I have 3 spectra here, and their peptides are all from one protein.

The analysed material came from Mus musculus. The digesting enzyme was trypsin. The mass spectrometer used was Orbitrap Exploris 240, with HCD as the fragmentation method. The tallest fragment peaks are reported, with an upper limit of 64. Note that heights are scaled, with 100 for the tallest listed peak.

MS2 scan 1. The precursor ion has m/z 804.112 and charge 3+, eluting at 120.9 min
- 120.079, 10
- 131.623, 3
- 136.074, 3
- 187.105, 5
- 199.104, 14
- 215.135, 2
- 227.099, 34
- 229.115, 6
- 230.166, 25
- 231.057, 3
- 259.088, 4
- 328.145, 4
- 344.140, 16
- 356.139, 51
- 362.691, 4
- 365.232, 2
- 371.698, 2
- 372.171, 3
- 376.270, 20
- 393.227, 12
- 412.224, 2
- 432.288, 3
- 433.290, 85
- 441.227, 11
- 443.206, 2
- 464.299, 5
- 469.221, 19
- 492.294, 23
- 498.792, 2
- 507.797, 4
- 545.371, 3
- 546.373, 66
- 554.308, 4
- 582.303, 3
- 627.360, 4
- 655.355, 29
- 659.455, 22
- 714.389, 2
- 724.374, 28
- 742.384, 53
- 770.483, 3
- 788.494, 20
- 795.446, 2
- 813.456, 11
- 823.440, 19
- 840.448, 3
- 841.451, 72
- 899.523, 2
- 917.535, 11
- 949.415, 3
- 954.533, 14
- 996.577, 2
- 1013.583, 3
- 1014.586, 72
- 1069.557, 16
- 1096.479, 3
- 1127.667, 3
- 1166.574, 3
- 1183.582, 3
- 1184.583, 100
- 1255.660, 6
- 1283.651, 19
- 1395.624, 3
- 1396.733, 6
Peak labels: y1 = 376.270 | y2 = 433.290 | y3 = 546.373 | y4 = 659.455 | y5 = 788.494 | y6 = 917.535 | y7 = 1014.586 | y7^2+ = 507.797 | y8 = 1127.667 | b1 = 393.227 | b2 = 492.294 | b3 = 655.355 | b4 = 742.384 | b5 = 841.451 | b6 = 954.533 | b7 = 1069.557 | b8 = 1184.583 | b9 = 1283.651 | b10 = 1396.733 | y5-H2O = 770.483 | y6-H2O = 899.523 | y7-H2O = 996.577 | y7-H2O^2+ = 498.792 | b4-H2O = 724.374 | b5-H2O = 823.440 | b8-H2O = 1166.574 | a1 = 365.232 | a2 = 464.299 | a3 = 627.360 | a4 = 714.389 | a5 = 813.456 | a9 = 1255.660 | internal SV = 187.105 | internal PE-CO = 199.104 | internal PE = 227.099 | internal LD = 229.115 | internal DD = 231.057 | internal EE = 259.088 | internal LDD = 344.140 | internal PEE = 356.139 | internal EEI = 372.171 | internal VLDD = 443.206 | internal IPEE = 469.221 | internal PEEIL = 582.303 | Y immonium = 136.074 | whole tag = 230.166
Peptide call: [+229.1629]-YVYSVLDDVIPEEILGK[+229.1629]
Posterior probability: 0.99

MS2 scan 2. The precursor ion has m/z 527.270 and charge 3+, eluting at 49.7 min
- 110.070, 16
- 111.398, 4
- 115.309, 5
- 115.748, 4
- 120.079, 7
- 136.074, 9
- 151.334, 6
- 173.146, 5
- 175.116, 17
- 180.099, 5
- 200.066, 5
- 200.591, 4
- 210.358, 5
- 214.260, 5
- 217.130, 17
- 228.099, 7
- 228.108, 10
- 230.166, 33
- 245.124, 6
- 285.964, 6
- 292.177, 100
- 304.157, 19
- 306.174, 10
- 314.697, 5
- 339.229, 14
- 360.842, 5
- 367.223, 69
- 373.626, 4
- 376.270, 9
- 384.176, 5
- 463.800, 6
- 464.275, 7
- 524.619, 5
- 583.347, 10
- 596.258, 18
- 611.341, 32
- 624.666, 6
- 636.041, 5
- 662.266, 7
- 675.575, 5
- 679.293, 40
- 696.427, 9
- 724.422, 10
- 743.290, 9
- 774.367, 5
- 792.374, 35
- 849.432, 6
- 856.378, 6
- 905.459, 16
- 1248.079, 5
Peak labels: y1 = 175.116 | y2 = 304.157 | y4 = 596.258 | y5 = 743.290 | y6 = 856.378 | b1 = 367.223 | b2 = 464.275 | b3 = 611.341 | b3^2+ = 306.174 | b4 = 724.422 | y5-CH4SO = 679.293 | y6-CH4SO = 792.374 | y7-CH4SO = 905.459 | a1 = 339.229 | a3 = 583.347 | a4 = 696.427 | H immonium = 110.070 | F immonium = 120.079 | Y immonium = 136.074 | whole tag = 230.166
Peptide call: [+229.1629]-HPFILM[+15.9949]YEER
Posterior probability: 0.99

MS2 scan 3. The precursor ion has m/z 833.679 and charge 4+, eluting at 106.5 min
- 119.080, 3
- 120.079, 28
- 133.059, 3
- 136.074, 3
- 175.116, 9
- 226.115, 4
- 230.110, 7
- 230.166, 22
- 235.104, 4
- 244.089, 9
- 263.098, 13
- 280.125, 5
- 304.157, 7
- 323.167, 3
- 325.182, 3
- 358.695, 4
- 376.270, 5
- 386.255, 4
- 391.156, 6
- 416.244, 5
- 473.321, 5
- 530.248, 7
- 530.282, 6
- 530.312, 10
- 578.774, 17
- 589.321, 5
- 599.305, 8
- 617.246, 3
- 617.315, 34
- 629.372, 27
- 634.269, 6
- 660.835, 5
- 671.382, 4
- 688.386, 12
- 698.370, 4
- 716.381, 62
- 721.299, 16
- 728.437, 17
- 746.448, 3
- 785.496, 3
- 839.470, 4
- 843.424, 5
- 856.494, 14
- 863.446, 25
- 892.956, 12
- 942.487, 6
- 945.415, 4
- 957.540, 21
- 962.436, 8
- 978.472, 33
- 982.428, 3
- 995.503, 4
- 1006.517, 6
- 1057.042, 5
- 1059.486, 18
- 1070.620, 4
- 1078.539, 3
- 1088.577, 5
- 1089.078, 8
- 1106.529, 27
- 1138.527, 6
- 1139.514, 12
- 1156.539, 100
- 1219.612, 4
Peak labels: y1 = 175.116 | y2 = 304.157 | y5 = 634.269 | y6 = 721.299 | y8 = 962.436 | y9 = 1059.486 | y9^2+ = 530.248 | y10 = 1156.539 | y10^2+ = 578.774 | y13^2+ = 843.424 | y14^2+ = 892.956 | y15^2+ = 942.487 | y16^2+ = 1006.517 | y17^2+ = 1057.042 | b1 = 416.244 | b2 = 530.282 | b3 = 617.315 | b4 = 716.381 | b5 = 863.446 | b6 = 978.472 | b7 = 1106.529 | b8 = 1219.612 | b15^2+ = 1088.577 | y5-NH3 = 617.246 | y8-NH3 = 945.415 | y10-H2O = 1138.527 | y10-NH3 = 1139.514 | b3-H2O = 599.305 | b4-H2O = 698.370 | a3 = 589.321 | a4 = 688.386 | a7 = 1078.539 | internal PQ = 226.115 | internal TQ = 230.110 | internal FD-CO = 235.104 | internal DQ = 244.089 | internal FD = 263.098 | internal PPQ = 323.167 | internal FDQ = 391.156 | internal VK[+229.1629]GD = 629.372 | F immonium = 120.079 | whole tag = 230.166 | b15^2+ iso1 = 1089.078
Peptide call: [+229.1629]-WNSVFDQLTQVVK[+229.1629]GDPPQLSNSEER
Posterior probability: 0.99

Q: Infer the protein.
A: Dual specificity mitogen-activated protein kinase kinase 4 (Map2k4, P47809).

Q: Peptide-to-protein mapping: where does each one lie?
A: YVYSVLDDVIPEEILGK (189-205), WNSVFDQLTQVVKGDPPQLSNSEER (308-332), HPFILMYEER (362-371).

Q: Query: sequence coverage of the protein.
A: They cover 52 of 397 residues (13%).